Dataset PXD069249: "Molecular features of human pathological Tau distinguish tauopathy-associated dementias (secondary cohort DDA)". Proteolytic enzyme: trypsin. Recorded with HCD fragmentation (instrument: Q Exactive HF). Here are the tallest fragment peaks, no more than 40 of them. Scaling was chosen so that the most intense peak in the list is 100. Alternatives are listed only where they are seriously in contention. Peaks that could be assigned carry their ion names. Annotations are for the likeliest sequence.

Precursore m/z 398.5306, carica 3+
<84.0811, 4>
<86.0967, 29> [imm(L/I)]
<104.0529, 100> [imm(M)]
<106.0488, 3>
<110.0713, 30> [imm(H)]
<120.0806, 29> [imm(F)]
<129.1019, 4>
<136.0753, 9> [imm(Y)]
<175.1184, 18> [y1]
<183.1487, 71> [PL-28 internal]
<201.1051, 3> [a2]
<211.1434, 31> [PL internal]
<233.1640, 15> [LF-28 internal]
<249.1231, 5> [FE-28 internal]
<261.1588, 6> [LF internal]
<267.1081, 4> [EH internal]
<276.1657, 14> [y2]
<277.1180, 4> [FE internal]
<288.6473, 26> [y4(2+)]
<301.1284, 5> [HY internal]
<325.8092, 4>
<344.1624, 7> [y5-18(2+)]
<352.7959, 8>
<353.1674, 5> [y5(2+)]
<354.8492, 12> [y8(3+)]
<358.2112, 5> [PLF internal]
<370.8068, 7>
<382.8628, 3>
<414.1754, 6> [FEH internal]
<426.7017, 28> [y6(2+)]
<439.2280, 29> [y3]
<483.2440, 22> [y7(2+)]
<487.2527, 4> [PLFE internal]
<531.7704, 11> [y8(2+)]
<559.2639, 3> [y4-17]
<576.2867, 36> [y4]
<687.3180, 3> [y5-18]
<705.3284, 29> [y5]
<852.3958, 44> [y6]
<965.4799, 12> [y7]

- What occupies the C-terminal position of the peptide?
  R, arginine.

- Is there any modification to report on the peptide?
  No, there is none to report.

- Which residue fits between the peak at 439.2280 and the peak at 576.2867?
  With a residue mass of 137.0589, histidine (H) matches the gap of 137.0587.

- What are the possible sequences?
  MPLFEHYTR, near certain, 99%